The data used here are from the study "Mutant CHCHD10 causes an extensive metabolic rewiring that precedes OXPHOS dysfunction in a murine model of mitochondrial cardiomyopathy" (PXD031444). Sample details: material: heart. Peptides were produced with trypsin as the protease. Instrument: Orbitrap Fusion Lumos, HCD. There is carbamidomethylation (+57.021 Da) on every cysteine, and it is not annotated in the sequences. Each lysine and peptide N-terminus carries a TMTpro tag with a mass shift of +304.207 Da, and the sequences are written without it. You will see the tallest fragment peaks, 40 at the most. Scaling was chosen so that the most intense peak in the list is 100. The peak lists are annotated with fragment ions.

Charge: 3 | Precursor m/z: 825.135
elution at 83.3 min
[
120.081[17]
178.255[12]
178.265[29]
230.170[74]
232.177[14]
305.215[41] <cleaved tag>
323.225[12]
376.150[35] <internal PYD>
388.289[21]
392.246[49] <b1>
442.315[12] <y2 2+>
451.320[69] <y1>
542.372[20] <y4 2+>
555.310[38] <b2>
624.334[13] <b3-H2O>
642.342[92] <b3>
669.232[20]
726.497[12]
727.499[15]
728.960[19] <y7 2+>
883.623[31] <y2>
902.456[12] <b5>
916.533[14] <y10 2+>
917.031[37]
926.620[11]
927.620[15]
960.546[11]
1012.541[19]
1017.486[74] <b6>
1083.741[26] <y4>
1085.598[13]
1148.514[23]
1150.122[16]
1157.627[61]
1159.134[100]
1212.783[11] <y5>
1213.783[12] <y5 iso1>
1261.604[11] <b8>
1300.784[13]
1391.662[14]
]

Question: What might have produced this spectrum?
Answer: {"SYSPYDMLESIKK": "confident, 99%"}

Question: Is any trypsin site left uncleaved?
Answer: 1, located after K12.

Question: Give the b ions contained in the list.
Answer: b1, b2, b3, b5, b6 and b8.

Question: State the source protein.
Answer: Annexin A2 (Anxa2, P07356), residues 234 to 246.